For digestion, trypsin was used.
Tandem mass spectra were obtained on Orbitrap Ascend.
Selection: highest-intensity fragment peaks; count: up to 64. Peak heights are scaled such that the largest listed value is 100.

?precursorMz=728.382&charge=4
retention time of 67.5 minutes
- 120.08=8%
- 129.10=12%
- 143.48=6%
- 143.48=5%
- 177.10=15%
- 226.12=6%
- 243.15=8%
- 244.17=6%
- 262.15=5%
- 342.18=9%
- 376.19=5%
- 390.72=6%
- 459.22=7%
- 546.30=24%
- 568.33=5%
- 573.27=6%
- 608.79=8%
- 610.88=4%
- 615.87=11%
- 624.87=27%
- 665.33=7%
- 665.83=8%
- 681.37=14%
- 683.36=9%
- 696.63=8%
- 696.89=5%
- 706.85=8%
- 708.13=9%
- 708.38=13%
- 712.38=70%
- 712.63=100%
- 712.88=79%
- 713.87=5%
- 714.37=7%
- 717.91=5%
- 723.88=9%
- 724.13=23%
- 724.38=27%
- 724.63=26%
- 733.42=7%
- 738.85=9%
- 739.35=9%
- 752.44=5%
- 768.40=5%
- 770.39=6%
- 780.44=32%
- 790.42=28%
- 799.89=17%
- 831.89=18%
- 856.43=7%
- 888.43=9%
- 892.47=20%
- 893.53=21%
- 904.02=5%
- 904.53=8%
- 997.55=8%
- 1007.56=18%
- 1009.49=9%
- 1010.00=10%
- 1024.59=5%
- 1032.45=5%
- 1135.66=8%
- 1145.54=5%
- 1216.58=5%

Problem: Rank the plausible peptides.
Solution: RPIEANVINKLWM(+15.99)IALDM(+15.99)SHGINSR
Confidence: 0.99

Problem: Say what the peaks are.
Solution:
- prec-64^4+ M+1, 712.63
- prec-64^4+ M+2, 712.88
- prec-64^4+, 712.38
- b7, 780.44
- prec-17^4+ M+1, 724.38
- b11^2+, 624.87
- prec-17^4+ M+2, 724.63
- y5, 546.30
- prec-17^4+, 724.13
- b8, 893.53
- y14^2+, 831.89
- b9, 1007.56
- y14-64^2+, 799.89
- b6, 681.37
- b11-18^2+, 615.87
- prec-18^4+, 723.88
- y6^2+, 342.18
- y6, 683.36
- y13^2+ M+1, 739.35
- y15^2+, 888.43
- y13^2+, 738.85
- b10, 1135.66
- y11^2+, 608.79
- y13-64^2+, 706.85
- b17^2+, 997.55
- y12^2+ M+1, 665.83
- y15-64^2+, 856.43
- y12^2+, 665.33
- y8^2+, 459.22
- y7, 770.39
- b7^2+, 390.72
- y10^2+, 573.27
- y11, 1216.58
- b10^2+, 568.33
- y3, 376.19
- a7, 752.44
- y2, 262.15
- y9, 1032.45
- b12^2+, 717.91
- y10, 1145.54

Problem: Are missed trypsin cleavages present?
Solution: The number of missed sites is 1: after K10.

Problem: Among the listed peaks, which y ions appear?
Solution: y2, y3, y5, y6, y7, y8, y9, y10, y11, y12, y13, y14 and y15.